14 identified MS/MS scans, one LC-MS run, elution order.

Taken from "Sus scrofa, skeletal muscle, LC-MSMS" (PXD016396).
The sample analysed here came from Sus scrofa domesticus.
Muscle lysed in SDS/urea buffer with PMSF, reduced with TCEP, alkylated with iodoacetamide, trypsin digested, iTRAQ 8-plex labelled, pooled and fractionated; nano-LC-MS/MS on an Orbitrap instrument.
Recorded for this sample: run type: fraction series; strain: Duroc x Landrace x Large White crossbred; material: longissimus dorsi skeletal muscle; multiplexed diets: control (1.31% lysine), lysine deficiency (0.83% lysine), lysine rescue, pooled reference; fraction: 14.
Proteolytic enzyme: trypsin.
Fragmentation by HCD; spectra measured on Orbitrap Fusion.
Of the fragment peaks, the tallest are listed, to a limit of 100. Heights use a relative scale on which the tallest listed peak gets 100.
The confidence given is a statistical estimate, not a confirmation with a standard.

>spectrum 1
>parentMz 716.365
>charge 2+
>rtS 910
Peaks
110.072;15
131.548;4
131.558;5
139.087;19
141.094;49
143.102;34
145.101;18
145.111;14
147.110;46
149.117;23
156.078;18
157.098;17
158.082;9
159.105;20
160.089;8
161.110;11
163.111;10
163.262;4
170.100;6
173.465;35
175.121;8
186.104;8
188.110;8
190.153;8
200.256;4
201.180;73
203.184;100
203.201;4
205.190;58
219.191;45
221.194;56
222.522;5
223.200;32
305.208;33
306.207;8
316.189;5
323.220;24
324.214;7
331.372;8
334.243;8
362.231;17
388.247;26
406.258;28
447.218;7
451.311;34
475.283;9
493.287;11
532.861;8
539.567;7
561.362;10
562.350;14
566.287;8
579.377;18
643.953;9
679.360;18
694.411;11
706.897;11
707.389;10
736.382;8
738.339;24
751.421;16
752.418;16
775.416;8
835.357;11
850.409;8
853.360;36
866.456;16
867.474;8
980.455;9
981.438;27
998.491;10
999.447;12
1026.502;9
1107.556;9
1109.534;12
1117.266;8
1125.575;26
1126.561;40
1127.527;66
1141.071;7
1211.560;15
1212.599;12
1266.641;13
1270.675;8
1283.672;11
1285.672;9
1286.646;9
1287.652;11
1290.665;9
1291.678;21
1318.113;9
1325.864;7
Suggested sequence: [+304.2054]-TC[+57.0215]GDDQK[+304.2054]
Match confidence: fairly confident
Marked peaks: b1 (406.26), y1 (451.31), y2-H2O (561.36), y2-NH3 (562.35), b2 (566.29), y2 (579.38), y3 (694.41), b4 (738.34), b5-H2O (835.36), b5 (853.36), y5 (866.46), b6 (981.44), y6 (1026.50)

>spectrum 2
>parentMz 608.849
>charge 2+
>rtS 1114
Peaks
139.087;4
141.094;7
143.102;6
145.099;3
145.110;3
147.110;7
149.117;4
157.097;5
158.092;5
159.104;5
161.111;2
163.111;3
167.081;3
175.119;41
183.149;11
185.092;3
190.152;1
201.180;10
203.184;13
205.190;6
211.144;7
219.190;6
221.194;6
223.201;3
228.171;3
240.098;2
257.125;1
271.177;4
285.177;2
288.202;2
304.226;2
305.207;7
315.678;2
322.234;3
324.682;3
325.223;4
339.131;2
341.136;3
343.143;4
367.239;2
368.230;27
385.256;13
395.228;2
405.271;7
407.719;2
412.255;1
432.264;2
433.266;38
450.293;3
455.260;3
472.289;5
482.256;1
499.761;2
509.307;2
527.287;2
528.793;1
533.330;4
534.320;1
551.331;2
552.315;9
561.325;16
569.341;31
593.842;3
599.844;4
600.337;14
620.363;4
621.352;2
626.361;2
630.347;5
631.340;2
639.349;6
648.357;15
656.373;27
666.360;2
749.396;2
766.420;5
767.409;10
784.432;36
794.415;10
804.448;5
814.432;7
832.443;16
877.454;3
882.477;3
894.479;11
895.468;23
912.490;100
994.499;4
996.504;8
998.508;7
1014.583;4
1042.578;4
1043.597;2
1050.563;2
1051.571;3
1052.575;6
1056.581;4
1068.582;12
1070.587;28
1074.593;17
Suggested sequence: [+304.2054]-QQSPSPIR
Match confidence: confident
Marked peaks: internal SP-CO (157.10), y1-NH3 (158.09), internal SP-H2O (167.08), y1 (175.12), internal PI-CO (183.15), internal SP (185.09), internal PI (211.14), y2-NH3 (271.18), y5++ (285.18), y2 (288.20), y3-NH3 (368.23), y3 (385.26), internal PSPI (395.23), a1 (405.27), b1 (433.27), y4-NH3 (455.26), y4 (472.29), a2 (533.33), y5-H2O (551.33), y5-NH3 (552.32), b2 (561.33), y5 (569.34), precursor-H2O++ (599.84), precursor-NH3++ (600.34), a3 (620.36), b3-H2O (630.35), b3-NH3 (631.34), y6-NH3 (639.35), b3 (648.36), y6 (656.37), y7-H2O (766.42), y7-NH3 (767.41), y7 (784.43), a5 (804.45), b5-H2O (814.43), b5 (832.44), b6-NH3 (912.49), a7 (1014.58), b7 (1042.58)

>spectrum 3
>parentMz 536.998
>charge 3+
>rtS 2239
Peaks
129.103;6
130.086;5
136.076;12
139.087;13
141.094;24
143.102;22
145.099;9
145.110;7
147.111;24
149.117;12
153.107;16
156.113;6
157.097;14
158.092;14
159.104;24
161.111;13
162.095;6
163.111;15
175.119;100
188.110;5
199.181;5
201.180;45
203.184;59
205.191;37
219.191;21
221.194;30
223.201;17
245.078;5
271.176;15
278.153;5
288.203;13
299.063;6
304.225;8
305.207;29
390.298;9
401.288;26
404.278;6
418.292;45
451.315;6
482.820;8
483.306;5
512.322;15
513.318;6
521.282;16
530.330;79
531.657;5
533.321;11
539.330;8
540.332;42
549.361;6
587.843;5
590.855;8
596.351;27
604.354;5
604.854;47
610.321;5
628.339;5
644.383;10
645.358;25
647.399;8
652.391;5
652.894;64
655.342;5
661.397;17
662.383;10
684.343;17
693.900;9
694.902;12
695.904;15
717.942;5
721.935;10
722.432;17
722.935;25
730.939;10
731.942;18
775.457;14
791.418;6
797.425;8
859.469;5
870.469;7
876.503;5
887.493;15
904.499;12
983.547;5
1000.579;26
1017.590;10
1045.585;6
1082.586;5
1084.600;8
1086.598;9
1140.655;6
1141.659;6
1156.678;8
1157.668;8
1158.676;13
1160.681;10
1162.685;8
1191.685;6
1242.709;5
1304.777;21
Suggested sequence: [+304.2054]-INK[+304.2054]DELIR
Match confidence: confident
Marked peaks: y1-NH3 (158.09), y1 (175.12), y2-NH3 (271.18), y2 (288.20), a1 (390.30), y3 (401.29), b1 (418.29), b3++ (482.82), y4-H2O (512.32), y4 (530.33), y6++ (539.33), b4++ (540.33), y7-NH3++ (587.84), y7++ (596.35), b5++ (604.85), y5-NH3 (628.34), y5 (645.36), b6-H2O++ (652.39), b6-NH3++ (652.89), b6++ (661.40), b7++ (717.94), internal NK[+304.2054]DE (791.42), y7 (1191.69), b6-NH3 (1304.78)

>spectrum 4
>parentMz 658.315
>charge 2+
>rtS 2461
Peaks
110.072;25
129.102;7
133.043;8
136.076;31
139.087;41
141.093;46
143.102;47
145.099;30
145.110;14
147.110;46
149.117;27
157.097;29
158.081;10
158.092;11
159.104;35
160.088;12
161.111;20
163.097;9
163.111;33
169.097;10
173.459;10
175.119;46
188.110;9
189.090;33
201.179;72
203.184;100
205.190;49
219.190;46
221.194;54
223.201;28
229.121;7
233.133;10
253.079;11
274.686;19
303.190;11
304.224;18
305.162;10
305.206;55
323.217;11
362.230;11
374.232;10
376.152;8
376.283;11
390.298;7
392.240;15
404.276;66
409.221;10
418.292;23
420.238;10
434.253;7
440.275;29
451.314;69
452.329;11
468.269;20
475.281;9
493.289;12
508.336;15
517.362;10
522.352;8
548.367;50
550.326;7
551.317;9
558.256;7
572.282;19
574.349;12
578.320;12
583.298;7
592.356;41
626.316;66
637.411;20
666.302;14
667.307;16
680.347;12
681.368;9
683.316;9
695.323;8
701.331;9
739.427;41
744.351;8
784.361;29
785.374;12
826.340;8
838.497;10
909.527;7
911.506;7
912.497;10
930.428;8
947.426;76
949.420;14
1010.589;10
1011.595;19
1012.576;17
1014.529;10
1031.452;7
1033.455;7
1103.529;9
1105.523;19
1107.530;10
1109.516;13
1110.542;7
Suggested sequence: [+304.2054]-YM[+15.9949]EYSFR
Match confidence: fairly confident
Marked peaks: immonium Y (136.08), y1-NH3 (158.09), y1 (175.12), y2-NH3 (305.16), y3 (409.22), a1 (440.28), b1 (468.27), b2-CH4SO (551.32), y4 (572.28), precursor-CH4SO++ (626.32), y5-H2O (683.32), y5 (701.33), b3 (744.35), y6-CH4SO (784.36)

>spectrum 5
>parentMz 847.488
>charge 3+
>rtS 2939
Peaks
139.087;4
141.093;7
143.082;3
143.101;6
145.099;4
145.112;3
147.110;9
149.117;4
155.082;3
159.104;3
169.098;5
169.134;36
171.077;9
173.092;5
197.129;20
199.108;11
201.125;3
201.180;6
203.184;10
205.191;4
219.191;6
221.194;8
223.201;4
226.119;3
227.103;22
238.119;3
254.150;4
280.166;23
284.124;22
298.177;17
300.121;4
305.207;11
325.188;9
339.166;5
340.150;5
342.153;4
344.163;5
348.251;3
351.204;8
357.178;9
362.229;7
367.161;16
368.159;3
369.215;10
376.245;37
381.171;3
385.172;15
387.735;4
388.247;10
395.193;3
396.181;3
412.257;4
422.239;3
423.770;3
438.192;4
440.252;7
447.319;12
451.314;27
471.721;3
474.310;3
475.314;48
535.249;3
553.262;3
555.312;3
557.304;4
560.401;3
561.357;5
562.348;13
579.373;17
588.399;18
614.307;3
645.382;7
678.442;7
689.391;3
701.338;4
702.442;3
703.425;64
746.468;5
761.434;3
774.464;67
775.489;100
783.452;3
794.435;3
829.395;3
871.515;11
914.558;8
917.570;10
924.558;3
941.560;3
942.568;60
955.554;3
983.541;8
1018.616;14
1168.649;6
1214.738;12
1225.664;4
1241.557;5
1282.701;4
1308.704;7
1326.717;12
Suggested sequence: [+304.2054]-AVLDAPAPEGTPVTAAPVQK[+304.2054]
Match confidence: confident
Marked peaks: internal AA (143.08), internal TA-H2O (155.08), internal AP (169.10), internal PV-CO (169.13), internal TA (173.09), internal PV (197.13), internal TP (199.11), internal PE (227.10), internal TPV-H2O (280.17), internal DAP (284.12), internal TPV (298.18), internal PVQ (325.19), a1 (348.25), b1 (376.25), internal PEGT (385.17), y4++ (388.25), internal PAPE (395.19), y5++ (423.77), a2 (447.32), y1 (451.31), b2 (475.31), internal PAPEGT (553.26), a3 (560.40), y2-NH3 (562.35), y2 (579.37), b3 (588.40), y3 (678.44), b4 (703.43), a5 (746.47), b5 (774.46), y4 (775.49), b6 (871.52), y6 (917.57), y7 (1018.62), b9 (1168.65), y9 (1214.74), b10 (1225.66), b11-H2O (1308.70), b11 (1326.72)

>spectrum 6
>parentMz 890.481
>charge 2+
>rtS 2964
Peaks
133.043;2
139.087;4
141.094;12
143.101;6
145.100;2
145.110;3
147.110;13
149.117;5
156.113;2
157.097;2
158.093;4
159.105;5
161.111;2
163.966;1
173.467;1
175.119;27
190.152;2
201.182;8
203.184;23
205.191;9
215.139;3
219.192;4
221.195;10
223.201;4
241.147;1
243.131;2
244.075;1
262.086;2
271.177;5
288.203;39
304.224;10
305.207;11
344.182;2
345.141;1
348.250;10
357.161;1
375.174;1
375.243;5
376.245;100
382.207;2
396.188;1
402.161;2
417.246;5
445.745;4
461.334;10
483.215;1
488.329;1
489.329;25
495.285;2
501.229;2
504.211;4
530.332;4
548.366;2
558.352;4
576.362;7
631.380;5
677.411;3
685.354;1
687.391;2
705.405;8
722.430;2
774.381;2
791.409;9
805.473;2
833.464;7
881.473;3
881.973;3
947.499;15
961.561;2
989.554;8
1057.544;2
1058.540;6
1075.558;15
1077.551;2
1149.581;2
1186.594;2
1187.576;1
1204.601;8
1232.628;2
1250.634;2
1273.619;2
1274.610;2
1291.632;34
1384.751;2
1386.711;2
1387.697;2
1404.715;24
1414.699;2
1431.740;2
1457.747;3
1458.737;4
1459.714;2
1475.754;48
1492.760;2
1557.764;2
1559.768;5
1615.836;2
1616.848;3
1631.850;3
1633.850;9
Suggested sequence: [+304.2054]-AISEQGVC[+57.0215]TLEIR
Match confidence: confident
Marked peaks: immonium C(cam) (133.04), internal GV (157.10), y1-NH3 (158.09), y1 (175.12), internal TL (215.14), internal C[+57.0215]T-H2O (244.08), internal C[+57.0215]T (262.09), y2-NH3 (271.18), y2 (288.20), internal TLE (344.18), internal SEQ (345.14), a1 (348.25), b1 (376.25), internal SEQG (402.16), y3 (417.25), y7++ (445.75), a2 (461.33), b2 (489.33), internal C[+57.0215]TLE (504.21), y4 (530.33), a3 (548.37), b3-H2O (558.35), b3 (576.36), y5 (631.38), a4 (677.41), b4-H2O (687.39), b4 (705.41), y6-NH3 (774.38), y6 (791.41), a5 (805.47), b5 (833.46), precursor-H2O++ (881.47), precursor-NH3++ (881.97), y8 (947.50), a7 (961.56), b7 (989.55), y9-H2O (1057.54), y9-NH3 (1058.54), y9 (1075.56), b8 (1149.58), y10-H2O (1186.59), y10-NH3 (1187.58), y10 (1204.60), b9-H2O (1232.63), b9 (1250.63), y11-H2O (1273.62), y11-NH3 (1274.61), y11 (1291.63), y12-H2O (1386.71), y12-NH3 (1387.70), y12 (1404.72), b11-NH3 (1475.75), b11 (1492.76)

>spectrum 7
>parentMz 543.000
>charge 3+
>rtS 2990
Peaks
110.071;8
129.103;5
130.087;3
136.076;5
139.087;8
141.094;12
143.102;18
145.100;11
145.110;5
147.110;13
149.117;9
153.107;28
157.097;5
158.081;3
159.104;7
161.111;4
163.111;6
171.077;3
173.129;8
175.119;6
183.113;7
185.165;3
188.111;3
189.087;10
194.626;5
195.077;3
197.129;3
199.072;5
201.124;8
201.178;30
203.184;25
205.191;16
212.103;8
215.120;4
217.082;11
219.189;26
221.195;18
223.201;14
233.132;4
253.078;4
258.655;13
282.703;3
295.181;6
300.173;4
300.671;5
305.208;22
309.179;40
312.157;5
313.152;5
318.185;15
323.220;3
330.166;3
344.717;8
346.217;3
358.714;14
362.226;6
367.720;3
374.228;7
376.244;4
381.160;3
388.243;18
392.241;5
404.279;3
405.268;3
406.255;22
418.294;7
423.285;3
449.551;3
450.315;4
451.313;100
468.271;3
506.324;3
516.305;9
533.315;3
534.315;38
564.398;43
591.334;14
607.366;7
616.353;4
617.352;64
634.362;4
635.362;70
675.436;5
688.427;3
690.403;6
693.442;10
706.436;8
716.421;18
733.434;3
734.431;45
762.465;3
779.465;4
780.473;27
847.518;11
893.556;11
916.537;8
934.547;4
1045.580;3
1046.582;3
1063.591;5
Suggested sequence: [+304.2054]-TQTVLSELK[+304.2054]
Match confidence: confident
Marked peaks: internal TV-CO (173.13), internal TV-H2O (183.11), internal SE-CO (189.09), internal SE-H2O (199.07), internal TV (201.12), internal SE (217.08), y2++ (282.70), internal LSE (330.17), b1 (406.26), y1 (451.31), a2 (506.32), b2-H2O (516.31), b2 (534.32), y2 (564.40), a3 (607.37), b3-H2O (617.35), b3 (635.36), y3-H2O (675.44), y3 (693.44), a4 (706.44), b4-H2O (716.42), b4 (734.43), y4-H2O (762.47), y4 (780.47), b5 (847.52), y5 (893.56), b6-H2O (916.54), b6 (934.55), b7-H2O (1045.58), b7-H2O isotope (1046.58), b7 (1063.59)

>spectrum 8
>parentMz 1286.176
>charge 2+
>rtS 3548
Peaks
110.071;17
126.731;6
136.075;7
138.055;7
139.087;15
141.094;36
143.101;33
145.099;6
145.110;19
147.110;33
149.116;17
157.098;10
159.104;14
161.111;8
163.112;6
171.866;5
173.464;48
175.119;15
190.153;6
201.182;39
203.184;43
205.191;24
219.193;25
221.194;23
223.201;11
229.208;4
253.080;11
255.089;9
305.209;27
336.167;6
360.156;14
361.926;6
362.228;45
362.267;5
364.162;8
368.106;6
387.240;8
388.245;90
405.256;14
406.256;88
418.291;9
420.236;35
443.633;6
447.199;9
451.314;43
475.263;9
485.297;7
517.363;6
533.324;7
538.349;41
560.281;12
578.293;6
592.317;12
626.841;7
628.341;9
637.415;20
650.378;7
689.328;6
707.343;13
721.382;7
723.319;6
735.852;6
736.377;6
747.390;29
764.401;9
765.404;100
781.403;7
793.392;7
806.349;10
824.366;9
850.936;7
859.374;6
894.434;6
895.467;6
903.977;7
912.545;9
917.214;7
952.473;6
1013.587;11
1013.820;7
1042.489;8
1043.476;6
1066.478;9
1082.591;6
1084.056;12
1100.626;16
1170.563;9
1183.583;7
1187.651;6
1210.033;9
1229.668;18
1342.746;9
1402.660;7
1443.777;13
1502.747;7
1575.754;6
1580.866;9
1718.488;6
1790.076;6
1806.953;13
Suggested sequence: [+304.2054]-TPFDPEHTIESTFQVSK[+304.2054]
Match confidence: confident
Marked peaks: immonium H (110.07), whole tag (305.21), internal PFD (360.16), internal PEH (364.16), b1 (406.26), y1 (451.31), b2-H2O (485.30), y2 (538.35), internal PEHTI (578.29), y3 (637.42), b3 (650.38), b10++ (736.38), b4-H2O (747.39), b4 (765.40), y13-NH3++ (895.47), y13++ (903.98), y5 (912.55), y14-H2O++ (952.47), y6 (1013.59), y7 (1100.63), y8 (1229.67), y9 (1342.75), y10 (1443.78), y11 (1580.87), y13 (1806.95)

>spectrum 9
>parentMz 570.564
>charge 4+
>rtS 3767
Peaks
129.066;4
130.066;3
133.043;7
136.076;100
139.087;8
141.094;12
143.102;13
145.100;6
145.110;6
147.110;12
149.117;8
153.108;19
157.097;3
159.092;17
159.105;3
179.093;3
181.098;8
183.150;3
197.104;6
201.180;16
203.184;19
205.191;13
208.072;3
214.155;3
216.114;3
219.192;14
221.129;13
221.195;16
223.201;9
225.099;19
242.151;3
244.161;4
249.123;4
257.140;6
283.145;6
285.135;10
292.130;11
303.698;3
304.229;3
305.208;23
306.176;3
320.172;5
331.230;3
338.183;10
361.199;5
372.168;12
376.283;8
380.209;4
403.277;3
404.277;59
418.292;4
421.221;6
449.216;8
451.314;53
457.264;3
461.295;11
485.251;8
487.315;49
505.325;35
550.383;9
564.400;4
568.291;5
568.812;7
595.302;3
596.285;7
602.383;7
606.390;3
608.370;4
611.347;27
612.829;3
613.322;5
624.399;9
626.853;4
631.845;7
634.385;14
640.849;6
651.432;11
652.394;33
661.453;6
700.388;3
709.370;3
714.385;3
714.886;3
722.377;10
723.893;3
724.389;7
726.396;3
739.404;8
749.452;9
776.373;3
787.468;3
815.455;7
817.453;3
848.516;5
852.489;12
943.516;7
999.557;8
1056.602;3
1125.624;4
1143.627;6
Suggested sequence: [+304.2054]-VTFYQLSHFLQC[+57.0215]K[+304.2054]
Match confidence: confident
Marked peaks: immonium C(cam) (133.04), immonium Y (136.08), internal SH-CO (197.10), internal QL-CO (214.16), internal TF-CO (221.13), internal SH (225.10), internal QL (242.15), internal TF (249.12), internal HF-CO (257.14), internal HF (285.14), internal YQ (292.13), y2++ (306.18), internal LSH-H2O (320.17), internal LSH (338.18), internal SHF (372.17), a1 (376.28), b1 (404.28), y1 (451.31), internal LSHF (485.25), b2-H2O (487.32), b2 (505.33), y6++ (568.81), y2 (611.35), a3 (624.40), b8-H2O++ (631.85), b3-H2O (634.39), b8++ (640.85), b3 (652.39), b9++ (714.39), b9++ isotope (714.89), y3-NH3 (722.38), y9-H2O++ (723.89), y9-NH3++ (724.39), y3 (739.40), b4 (815.46), y4 (852.49), b5 (943.52), y5 (999.56), b6 (1056.60), b7-H2O (1125.62), b7 (1143.63)

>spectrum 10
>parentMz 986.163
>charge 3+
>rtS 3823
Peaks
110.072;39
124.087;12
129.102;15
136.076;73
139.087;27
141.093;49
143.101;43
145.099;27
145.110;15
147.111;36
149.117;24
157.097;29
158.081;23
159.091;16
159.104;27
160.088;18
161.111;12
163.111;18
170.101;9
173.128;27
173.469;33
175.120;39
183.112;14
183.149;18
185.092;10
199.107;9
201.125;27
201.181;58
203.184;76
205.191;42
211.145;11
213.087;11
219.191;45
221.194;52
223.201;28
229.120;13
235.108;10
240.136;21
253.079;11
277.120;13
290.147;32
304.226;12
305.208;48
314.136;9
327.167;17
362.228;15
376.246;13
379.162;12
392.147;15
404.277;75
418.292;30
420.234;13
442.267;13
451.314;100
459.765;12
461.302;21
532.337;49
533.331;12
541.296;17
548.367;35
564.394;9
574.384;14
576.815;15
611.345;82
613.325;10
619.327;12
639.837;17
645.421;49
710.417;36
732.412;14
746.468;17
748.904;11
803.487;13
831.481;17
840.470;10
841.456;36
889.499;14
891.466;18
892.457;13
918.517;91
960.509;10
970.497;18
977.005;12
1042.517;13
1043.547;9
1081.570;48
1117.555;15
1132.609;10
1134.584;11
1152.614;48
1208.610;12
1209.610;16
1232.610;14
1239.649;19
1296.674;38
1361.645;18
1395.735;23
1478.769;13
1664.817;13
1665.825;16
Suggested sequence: [+304.2054]-VQITGDYASGVTVEDFEMVC[+57.0215]K[+304.2054]
Match confidence: confident
Species: Sus scrofa
Marked peaks: immonium Y (136.08), internal YASG (379.16), internal EDF (392.15), b1 (404.28), y1 (451.31), b2 (532.34), y2 (611.35), b3 (645.42), y3 (710.42), b4 (746.47), b5 (803.49), y4 (841.46), b6 (918.52), y5 (970.50), b7 (1081.57), y6 (1117.56), b8 (1152.61), y7 (1232.61), b9 (1239.65), b10 (1296.67), y8 (1361.65), b11 (1395.74), b12-H2O (1478.77)

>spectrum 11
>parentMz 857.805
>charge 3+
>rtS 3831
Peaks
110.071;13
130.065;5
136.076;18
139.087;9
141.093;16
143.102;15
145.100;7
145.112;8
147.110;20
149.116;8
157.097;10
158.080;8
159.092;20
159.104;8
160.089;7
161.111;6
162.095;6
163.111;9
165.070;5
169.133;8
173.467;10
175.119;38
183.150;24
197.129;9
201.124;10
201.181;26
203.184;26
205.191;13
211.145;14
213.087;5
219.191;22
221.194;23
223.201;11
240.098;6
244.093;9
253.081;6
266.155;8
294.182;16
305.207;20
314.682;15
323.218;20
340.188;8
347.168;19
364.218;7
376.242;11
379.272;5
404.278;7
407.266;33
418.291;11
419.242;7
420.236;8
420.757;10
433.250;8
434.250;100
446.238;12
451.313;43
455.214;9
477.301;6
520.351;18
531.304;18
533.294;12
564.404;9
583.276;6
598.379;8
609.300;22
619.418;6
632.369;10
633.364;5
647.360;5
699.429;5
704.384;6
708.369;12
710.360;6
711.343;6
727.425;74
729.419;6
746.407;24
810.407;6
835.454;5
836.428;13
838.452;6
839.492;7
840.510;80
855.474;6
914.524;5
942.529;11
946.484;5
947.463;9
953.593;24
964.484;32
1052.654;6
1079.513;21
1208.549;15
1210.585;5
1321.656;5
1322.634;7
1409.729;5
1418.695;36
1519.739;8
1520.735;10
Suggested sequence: [+304.2054]-EPPVLIVTPLEDQQVYVGDR
Match confidence: confident
Marked peaks: immonium Y (136.08), y1 (175.12), internal PPV (294.18), internal PLE (340.19), y3 (347.17), internal PPVL (407.27), b1 (434.25), y4 (446.24), internal PLED (455.21), internal PPVLI (520.35), b2 (531.30), internal PLEDQ (583.28), y5 (609.30), internal PPVLIV (619.42), y6 (708.37), b4 (727.43), y7 (836.43), b5 (840.51), y8-H2O (946.48), y8-NH3 (947.46), b6 (953.59), y8 (964.48), b7 (1052.65), y9 (1079.51), y10 (1208.55), y11 (1321.66), y12 (1418.70), y13 (1519.74), y13 isotope (1520.74)

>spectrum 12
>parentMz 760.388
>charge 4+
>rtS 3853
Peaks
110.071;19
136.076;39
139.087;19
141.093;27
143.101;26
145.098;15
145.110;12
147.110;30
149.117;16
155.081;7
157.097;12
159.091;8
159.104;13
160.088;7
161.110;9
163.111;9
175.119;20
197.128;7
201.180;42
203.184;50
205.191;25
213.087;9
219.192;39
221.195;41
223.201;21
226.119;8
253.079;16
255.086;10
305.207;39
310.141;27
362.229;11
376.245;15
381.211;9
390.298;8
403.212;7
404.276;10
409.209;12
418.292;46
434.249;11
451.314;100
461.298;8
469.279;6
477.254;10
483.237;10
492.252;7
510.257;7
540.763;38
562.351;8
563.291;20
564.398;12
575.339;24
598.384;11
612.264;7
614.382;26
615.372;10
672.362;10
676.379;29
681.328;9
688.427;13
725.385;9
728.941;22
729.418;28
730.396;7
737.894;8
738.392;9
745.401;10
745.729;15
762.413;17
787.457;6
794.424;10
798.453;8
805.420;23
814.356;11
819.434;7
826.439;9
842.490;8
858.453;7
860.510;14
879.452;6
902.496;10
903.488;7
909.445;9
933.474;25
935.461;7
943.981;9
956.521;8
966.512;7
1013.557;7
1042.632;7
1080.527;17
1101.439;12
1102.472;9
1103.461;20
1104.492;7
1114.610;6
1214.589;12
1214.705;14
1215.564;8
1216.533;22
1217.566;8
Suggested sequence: [+304.2054]-EEIEQM[+15.9949]FAAFPPDVTGNLDYK[+304.2054]
Match confidence: confident
Marked peaks: immonium Y (136.08), internal PPD (310.14), internal PPDV (409.21), b1 (434.25), y1 (451.31), internal PPDVT (510.26), b2 (563.29), y2 (614.38), b3 (676.38), y3 (729.42), b4 (805.42), y12-H2O++ (826.44), y4 (842.49), b5 (933.47), y5 (956.52), y6 (1013.56), b6 (1080.53), y7 (1114.61)

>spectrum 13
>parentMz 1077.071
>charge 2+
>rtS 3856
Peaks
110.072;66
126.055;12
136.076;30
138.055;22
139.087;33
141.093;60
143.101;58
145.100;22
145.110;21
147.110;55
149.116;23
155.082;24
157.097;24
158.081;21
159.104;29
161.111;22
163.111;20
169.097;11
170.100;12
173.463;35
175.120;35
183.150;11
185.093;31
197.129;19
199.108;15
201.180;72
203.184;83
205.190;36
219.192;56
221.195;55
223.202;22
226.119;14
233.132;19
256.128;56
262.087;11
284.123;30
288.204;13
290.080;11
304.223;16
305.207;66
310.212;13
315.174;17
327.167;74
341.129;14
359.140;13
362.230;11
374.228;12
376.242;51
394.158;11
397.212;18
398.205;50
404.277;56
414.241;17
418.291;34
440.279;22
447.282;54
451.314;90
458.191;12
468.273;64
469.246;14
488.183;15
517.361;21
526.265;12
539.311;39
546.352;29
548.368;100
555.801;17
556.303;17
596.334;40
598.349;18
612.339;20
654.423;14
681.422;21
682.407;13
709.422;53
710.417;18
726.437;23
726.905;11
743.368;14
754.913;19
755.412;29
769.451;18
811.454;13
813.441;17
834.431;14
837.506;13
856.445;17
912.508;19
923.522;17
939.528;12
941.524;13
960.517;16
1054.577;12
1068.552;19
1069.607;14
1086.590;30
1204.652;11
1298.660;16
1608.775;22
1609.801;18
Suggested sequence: [+42.0106]-AAAAAAGPGASLSPDELLPK[+304.2054]
Match confidence: fairly confident
Marked peaks: a2 (157.10), b2 (185.09), b3 (256.13), b4 (327.17), b5 (398.21), y1 (451.31), b6 (469.25), b7 (526.27), y2 (548.37)

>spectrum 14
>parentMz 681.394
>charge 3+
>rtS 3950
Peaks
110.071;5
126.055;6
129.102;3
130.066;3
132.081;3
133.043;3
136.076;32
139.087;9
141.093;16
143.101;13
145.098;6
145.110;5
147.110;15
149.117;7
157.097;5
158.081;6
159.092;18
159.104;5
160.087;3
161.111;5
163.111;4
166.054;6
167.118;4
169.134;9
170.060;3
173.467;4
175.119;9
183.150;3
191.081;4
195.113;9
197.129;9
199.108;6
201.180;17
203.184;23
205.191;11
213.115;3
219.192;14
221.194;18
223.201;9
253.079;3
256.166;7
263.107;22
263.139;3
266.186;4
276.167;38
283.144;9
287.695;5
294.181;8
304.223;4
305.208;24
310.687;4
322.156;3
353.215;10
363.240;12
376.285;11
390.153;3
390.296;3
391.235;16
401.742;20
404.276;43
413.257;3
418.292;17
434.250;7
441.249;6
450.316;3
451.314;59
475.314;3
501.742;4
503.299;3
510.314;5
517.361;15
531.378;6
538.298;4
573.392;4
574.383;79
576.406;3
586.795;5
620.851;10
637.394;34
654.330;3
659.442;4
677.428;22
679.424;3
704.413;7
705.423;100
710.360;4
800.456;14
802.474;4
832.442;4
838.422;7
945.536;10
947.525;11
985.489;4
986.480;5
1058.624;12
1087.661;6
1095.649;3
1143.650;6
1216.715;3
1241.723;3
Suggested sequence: [+304.2054]-VIGMPPPVFYWK[+304.2054]
Match confidence: confident
Marked peaks: immonium Y (136.08), immonium W (159.09), internal PP-CO (167.12), internal PV-CO (169.13), internal PP (195.11), internal PV (197.13), internal PPV (294.18), y2-NH3++ (310.69), a1 (376.29), b1 (404.28), internal PPVF (441.25), y1 (451.31), b2 (517.36), internal PPPVF (538.30), b3 (574.38), y7++ (620.85), y2 (637.39), a4 (677.43), b4 (705.42), y3 (800.46), b5 (802.47), y4 (947.53), b8 (1095.65), y6 (1143.65)